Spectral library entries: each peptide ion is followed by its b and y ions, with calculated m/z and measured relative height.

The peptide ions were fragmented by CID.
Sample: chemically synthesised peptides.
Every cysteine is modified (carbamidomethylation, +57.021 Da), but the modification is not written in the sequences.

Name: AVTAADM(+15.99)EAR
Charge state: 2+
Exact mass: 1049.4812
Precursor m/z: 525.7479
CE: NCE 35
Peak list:
1) 171.113/5 = b2
2) 175.119/4 = y1
3) 246.156/3 = y2
4) 272.160/8 = b3
5) 343.198/5 = b4
6) 354.653/1 = y6^2
7) 375.199/3 = y3
8) 390.171/2 = y7^2
9) 414.235/12 = b5
10) 440.695/100 = y8^2
11) 490.229/2 = y9^2
12) 637.261/26 = y5
13) 676.297/2 = b7
14) 708.298/32 = y6
15) 779.335/20 = y7
16) 805.340/3 = b8
17) 876.377/7 = b9
18) 880.383/25 = y8
$$$$

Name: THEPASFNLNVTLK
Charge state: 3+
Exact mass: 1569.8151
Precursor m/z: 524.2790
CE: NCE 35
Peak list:
1) 239.114/3 = b2
2) 260.197/9 = y2
3) 268.627/4 = b5^2
4) 312.143/10 = b6^2
5) 344.224/13 = y6^2
6) 361.245/26 = y3
7) 368.156/9 = b3
8) 385.677/32 = b7^2
9) 401.245/36 = y7^2
10) 442.698/51 = b8^2
11) 460.313/28 = y4
12) 465.209/4 = b4
13) 474.779/32 = y8^2
14) 499.241/100 = b9^2
15) 518.295/13 = y9^2
16) 536.246/23 = b5
17) 556.262/12 = b10^2
18) 574.356/96 = y5
19) 602.340/3 = y11^2
20) 605.796/30 = b11^2
21) 623.278/35 = b6
22) 656.320/26 = b12^2
23) 666.862/3 = y12^2
24) 687.440/59 = y6
25) 712.862/28 = b13^2
26) 770.347/23 = b7
27) 801.483/65 = y7
28) 884.390/14 = b8
$$$$

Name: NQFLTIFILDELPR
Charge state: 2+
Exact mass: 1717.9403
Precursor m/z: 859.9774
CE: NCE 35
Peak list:
1) 243.109/34 = b2
2) 272.172/30 = y2
3) 385.256/25 = y3
4) 390.177/30 = b3
5) 501.785/11 = y8^2
6) 503.261/27 = b4
7) 514.298/32 = y4
8) 558.327/7 = y9^2
9) 604.309/11 = b5
10) 608.850/7 = y10^2
11) 629.325/84 = y5
12) 665.392/16 = y11^2
13) 717.393/25 = b6
14) 738.927/18 = y12^2
15) 742.409/50 = y6
16) 802.956/100 = y13^2
17) 855.493/7 = y7
18) 977.545/16 = b8
19) 1002.562/89 = y8
20) 1090.630/41 = b9
21) 1115.646/27 = y9
22) 1205.656/11 = b10
23) 1216.694/55 = y10
24) 1329.778/18 = y11
25) 1334.699/30 = b11
26) 1447.783/48 = b12
27) 1476.846/43 = y12
28) 1544.836/11 = b13
$$$$

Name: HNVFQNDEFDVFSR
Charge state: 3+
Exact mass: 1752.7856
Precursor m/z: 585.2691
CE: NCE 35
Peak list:
1) 175.119/2 = y1
2) 252.109/1 = b2
3) 262.151/15 = y2
4) 312.161/2 = y5^2
5) 313.656/9 = b5^2
6) 351.178/8 = b3
7) 370.677/3 = b6^2
8) 385.695/27 = y6^2
9) 409.219/81 = y3
10) 428.191/24 = b7^2
11) 450.217/6 = y7^2
12) 492.712/55 = b8^2
13) 498.246/17 = b4
14) 507.730/6 = y8^2
15) 508.288/32 = y4
16) 564.751/5 = y9^2
17) 566.246/67 = b9^2
18) 623.315/87 = y5
19) 626.305/28 = b5
20) 628.781/2 = y10^2
21) 673.294/100 = b11^2
22) 702.315/3 = y11^2
23) 740.347/10 = b6
24) 746.828/43 = b12^2
25) 770.383/70 = y6
26) 790.344/17 = b13^2
27) 855.374/12 = b7
28) 899.426/19 = y7
29) 984.417/27 = b8
30) 1014.453/4 = y8
31) 1128.496/3 = y9
32) 1131.485/1 = b9
33) 1246.512/4 = b10
$$$$

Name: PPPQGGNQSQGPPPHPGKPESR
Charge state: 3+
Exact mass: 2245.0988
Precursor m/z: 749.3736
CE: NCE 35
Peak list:
1) 262.151/12 = y2
2) 385.711/7 = y7^2
3) 420.224/2 = b4
4) 488.246/12 = y4
5) 502.767/2 = y9^2
6) 551.294/7 = y10^2
7) 599.820/19 = y11^2
8) 628.331/9 = y12^2
9) 673.363/7 = y6
10) 692.360/5 = y13^2
11) 735.876/5 = y14^2
12) 738.853/16 = b15^2
13) 770.416/47 = y7
14) 879.937/16 = b18^2
15) 885.438/2 = y17^2
16) 913.948/23 = y18^2
17) 977.978/5 = y19^2
18) 992.985/42 = b20^2
19) 1004.527/9 = y9
20) 1026.504/100 = y20^2
21) 1048.481/7 = b11
22) 1075.030/12 = y21^2
23) 1101.580/7 = y10
24) 1255.654/2 = y12
25) 1476.698/2 = b15
$$$$